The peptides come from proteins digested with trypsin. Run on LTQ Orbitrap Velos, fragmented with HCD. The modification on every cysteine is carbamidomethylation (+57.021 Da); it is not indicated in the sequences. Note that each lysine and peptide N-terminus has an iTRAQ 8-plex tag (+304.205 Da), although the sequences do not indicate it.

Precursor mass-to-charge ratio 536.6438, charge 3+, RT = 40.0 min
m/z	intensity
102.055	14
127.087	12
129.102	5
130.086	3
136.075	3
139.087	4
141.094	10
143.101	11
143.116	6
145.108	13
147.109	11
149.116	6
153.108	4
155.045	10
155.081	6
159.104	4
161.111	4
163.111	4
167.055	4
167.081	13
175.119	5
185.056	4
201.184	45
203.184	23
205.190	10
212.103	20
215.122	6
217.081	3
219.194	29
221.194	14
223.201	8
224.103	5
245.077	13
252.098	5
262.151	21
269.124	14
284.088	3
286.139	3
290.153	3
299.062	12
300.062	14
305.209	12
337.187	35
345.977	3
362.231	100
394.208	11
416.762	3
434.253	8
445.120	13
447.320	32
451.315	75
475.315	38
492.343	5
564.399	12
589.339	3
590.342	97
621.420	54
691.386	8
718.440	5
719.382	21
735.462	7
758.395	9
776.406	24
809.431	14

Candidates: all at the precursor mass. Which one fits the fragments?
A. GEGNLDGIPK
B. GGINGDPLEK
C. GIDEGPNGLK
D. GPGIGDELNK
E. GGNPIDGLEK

The answer is GIDEGPNGLK, option C. Count of matched b and y ions: 2 for A, 2 for B, 10 for C, 2 for D and 2 for E.

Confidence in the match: 0.99
Peaks accounted for:
102.055 → immonium E
127.087 → int GP-CO
155.081 → int GP
212.103 → int PN
217.081 → int DE-CO
245.077 → int DE
269.124 → int GPN
305.209 → whole tag
362.231 → b_1
416.762 → y_5++
447.320 → a_2
451.315 → y_1
475.315 → b_2
564.399 → y_2
590.342 → b_3
621.420 → y_3
691.386 → a_4
718.440 → y_4-NH3
719.382 → b_4
735.462 → y_4
758.395 → b_5-H2O
776.406 → b_5